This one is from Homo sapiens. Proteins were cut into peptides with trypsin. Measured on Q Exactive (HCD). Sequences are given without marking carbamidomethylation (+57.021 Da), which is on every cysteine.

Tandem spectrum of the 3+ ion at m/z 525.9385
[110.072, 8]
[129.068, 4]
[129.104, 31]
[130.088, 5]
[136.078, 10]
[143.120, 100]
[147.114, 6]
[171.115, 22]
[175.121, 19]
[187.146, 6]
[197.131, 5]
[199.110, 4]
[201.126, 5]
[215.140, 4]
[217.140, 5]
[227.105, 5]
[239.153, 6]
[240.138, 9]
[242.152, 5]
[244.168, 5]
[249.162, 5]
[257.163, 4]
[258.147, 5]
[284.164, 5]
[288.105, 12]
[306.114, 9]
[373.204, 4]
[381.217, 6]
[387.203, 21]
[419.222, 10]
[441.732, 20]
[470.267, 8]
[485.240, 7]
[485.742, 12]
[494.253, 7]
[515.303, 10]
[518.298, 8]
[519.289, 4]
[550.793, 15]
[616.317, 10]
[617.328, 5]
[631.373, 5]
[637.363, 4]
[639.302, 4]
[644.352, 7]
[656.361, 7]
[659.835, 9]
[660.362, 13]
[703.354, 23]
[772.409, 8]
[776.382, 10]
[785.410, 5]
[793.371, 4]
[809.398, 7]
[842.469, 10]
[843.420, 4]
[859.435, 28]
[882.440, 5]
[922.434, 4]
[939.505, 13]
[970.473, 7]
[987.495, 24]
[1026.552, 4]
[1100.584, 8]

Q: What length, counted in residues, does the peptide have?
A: It contains 14 residues.

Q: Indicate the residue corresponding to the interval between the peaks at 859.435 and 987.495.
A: With a residue mass of 128.059, glutamine (Q) matches the gap of 128.060.

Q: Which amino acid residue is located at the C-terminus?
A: R, arginine.

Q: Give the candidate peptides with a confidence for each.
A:
* GISSMIQSQEKPDR	99%

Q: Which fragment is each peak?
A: 175.12: y1 | 387.20: y3 | 515.30: y4 | 644.35: y5 | 772.41: y6 | 859.44: y7 | 987.50: y8 | 494.25: y8++ | 1100.58: y9 | 550.79: y9++ | 616.32: y10++ | 659.84: y11++ | 703.35: y12++ | 171.12: b2 | 258.15: b3 | 970.47: y8-NH3 | 485.24: y8-H2O++ | 485.74: y8-NH3++ | 240.14: b3-H2O | 143.12: a2 | 201.13: int. IS | 242.15: int. IQ | 288.11: int. SSM-H2O | 306.11: int. SSM

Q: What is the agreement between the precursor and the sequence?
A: Calculated m/z 525.9314 implies an error of +13.6 ppm.

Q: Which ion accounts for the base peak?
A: m/z 143.120 corresponds to a2, i.e. the first 2 residues (GI), charge 1+, minus CO.

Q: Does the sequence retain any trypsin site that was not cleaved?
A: Zero.